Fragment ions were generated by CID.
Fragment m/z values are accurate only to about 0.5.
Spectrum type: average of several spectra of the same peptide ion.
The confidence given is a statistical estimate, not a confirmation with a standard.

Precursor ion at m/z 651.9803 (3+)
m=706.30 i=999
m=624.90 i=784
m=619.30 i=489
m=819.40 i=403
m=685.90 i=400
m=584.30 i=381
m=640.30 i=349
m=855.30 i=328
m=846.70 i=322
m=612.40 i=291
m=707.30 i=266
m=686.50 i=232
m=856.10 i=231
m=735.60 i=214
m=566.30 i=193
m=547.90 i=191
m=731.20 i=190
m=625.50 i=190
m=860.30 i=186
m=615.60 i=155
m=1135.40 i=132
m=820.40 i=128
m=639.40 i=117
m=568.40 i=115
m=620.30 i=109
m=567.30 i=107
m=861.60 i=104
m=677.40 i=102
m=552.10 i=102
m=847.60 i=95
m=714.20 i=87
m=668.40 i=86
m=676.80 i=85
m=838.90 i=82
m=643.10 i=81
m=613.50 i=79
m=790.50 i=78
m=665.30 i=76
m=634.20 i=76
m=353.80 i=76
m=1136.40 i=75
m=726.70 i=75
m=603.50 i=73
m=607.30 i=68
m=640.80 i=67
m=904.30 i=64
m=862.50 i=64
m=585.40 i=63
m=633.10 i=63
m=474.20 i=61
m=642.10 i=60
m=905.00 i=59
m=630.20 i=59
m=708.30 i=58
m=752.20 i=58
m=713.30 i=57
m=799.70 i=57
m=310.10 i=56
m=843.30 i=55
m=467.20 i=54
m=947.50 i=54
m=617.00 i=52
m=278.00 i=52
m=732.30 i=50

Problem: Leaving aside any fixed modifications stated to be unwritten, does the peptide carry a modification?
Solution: No.

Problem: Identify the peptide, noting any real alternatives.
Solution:
  ENLQVFEFQLSPEDMK | 99%

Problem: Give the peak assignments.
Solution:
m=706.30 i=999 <y6>
m=624.90 i=784 <b10²⁺>
m=619.30 i=489 <y5>
m=819.40 i=403 <y7>
m=685.90 i=400 <y11²⁺>
m=584.30 i=381 <b5>
m=640.30 i=349 <unassigned>
m=855.30 i=328 <unassigned>
m=846.70 i=322 <unassigned>
m=612.40 i=291 <y10²⁺>
m=707.30 i=266 <y6 13C>
m=686.50 i=232 <unassigned>
m=856.10 i=231 <unassigned>
m=735.60 i=214 <y12²⁺>
m=566.30 i=193 <b5-H2O>
m=547.90 i=191 <y9²⁺>
m=731.20 i=190 <unassigned>
m=625.50 i=190 <unassigned>
m=860.30 i=186 <b7>
m=615.60 i=155 <unassigned>
m=1135.40 i=132 <b9>
m=820.40 i=128 <y7 13C>
m=639.40 i=117 <unassigned>
m=568.40 i=115 <b9²⁺>
m=620.30 i=109 <y5 13C>
m=567.30 i=107 <unassigned>
m=861.60 i=104 <unassigned>
m=677.40 i=102 <unassigned>
m=552.10 i=102 <unassigned>
m=847.60 i=95 <unassigned>
m=714.20 i=87 <unassigned>
m=668.40 i=86 <b11²⁺>
m=676.80 i=85 <y11-H2O²⁺>
m=838.90 i=82 <b14²⁺>
m=643.10 i=81 <unassigned>
m=613.50 i=79 <unassigned>
m=790.50 i=78 <y13-H2O²⁺>
m=665.30 i=76 <unassigned>
m=634.20 i=76 <unassigned>
m=353.80 i=76 <y6²⁺>
m=1136.40 i=75 <b9 13C>
m=726.70 i=75 <unassigned>
m=603.50 i=73 <unassigned>
m=607.30 i=68 <unassigned>
m=640.80 i=67 <unassigned>
m=904.30 i=64 <unassigned>
m=862.50 i=64 <unassigned>
m=585.40 i=63 <b5 13C>
m=633.10 i=63 <unassigned>
m=474.20 i=61 <y8²⁺>
m=642.10 i=60 <unassigned>
m=905.00 i=59 <unassigned>
m=630.20 i=59 <unassigned>
m=708.30 i=58 <unassigned>
m=752.20 i=58 <unassigned>
m=713.30 i=57 <b6-H2O>
m=799.70 i=57 <unassigned>
m=310.10 i=56 <y5²⁺>
m=843.30 i=55 <b7-NH3>
m=467.20 i=54 <b4-H2O>
m=947.50 i=54 <y8>
m=617.00 i=52 <unassigned>
m=278.00 i=52 <y2>
m=732.30 i=50 <unassigned>

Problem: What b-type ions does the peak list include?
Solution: b5, b7, b9, b10, b11 and b14.